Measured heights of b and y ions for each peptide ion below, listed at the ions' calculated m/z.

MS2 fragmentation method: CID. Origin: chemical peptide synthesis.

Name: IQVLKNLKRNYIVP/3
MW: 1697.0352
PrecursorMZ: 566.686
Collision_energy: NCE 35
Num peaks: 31
215.139 9 y2
242.150 28 b2
328.223 1 y3
341.218 9 b3
381.219 2 y6^2
405.266 1 b7^2
445.266 1 y7^2
454.302 2 b4
469.313 1 b8^2
491.286 2 y4
501.808 2 y8^2
547.364 4 b9^2
558.830 3 y9^2
582.397 1 b5
604.385 1 b10^2
605.329 1 y5
622.877 12 y10^2
679.419 14 y11^2
685.917 6 b11^2
696.440 1 b6
728.954 78 y12^2
742.459 127 b12^2
761.430 1 y6
791.993 999 b13^2
792.983 247 y13^2
809.524 1 b7
889.525 1 y7
937.619 1 b8
1002.609 2 y8
1244.747 1 y10
1456.900 1 y12

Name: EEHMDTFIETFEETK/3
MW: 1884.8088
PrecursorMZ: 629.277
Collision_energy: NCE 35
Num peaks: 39
189.105 1 y3^2
248.160 29 y2
259.092 2 b2
264.100 1 b4^2
321.613 3 b5^2
327.161 7 y5^2
372.137 4 b6^2
377.203 70 y3
377.685 70 y6^2
396.151 6 b3
442.206 54 y7^2
445.671 35 b7^2
498.748 106 y8^2
502.213 215 b8^2
506.246 120 y4
527.192 9 b4
566.734 270 b9^2
572.282 9 y9^2
617.258 999 b10^2
622.806 31 y10^2
642.219 3 b5
653.314 162 y5
680.319 5 y11^2
690.792 75 b11^2
743.266 20 b6
745.840 12 y12^2
754.362 221 y6
755.314 156 b12^2
814.369 7 y13^2
819.835 67 b13^2
870.359 118 b14^2
883.404 240 y7
890.335 160 b7
996.488 34 y8
1003.419 71 b8
1132.462 29 b9
1143.557 1 y9
1233.509 4 b10
1380.578 1 b11

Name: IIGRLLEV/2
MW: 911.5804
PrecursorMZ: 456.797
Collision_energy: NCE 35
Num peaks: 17
227.175 218 b2
247.129 73 y2
277.195 1 b5^2
284.197 3 b3
315.203 1 y5^2
333.737 15 b6^2
360.213 16 y3
398.258 471 b7^2
400.255 42 y7^2
440.298 32 b4
473.297 10 y4
553.382 48 b5
629.398 6 y5
666.466 364 b6
686.420 999 y6
795.509 227 b7
799.504 70 y7